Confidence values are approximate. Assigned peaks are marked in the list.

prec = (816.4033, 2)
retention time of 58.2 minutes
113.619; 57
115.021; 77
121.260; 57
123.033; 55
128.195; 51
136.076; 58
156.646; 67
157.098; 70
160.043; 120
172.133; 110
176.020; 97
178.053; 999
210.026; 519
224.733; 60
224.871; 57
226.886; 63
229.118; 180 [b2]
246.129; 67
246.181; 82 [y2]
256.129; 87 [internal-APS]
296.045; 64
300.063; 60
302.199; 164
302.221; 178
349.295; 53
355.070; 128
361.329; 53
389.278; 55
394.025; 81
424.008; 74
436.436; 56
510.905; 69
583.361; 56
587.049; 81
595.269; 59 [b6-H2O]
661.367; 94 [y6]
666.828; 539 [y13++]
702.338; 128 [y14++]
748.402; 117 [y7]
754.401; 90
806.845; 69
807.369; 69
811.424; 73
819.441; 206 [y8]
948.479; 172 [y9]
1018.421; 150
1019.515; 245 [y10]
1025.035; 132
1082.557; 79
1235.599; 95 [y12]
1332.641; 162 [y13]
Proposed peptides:
#1 LDAPSEAEASC(cam)AALVK, high
PTMs: carbamidomethylation on C11 | Molecular formula: C68H114N18O26S | Theoretical neutral mass: 1630.7872 Da | Precursor mass error: +2.9 ppm | Matched intensity: 33% | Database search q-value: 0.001 | Taxon: Homo sapiens | Neutral mass: 1630.792 Da | Cleavage: one end was not made by the enzyme

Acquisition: Origin (species): Homo sapiens. The sample: strain: NB4; material: cells; extract: neutravidin pulldown of biotinylated proteins; method: BioID, label-free DDA, Q Exactive HF-X. The peptides come from proteins digested with trypsin. Dissociation method: HCD.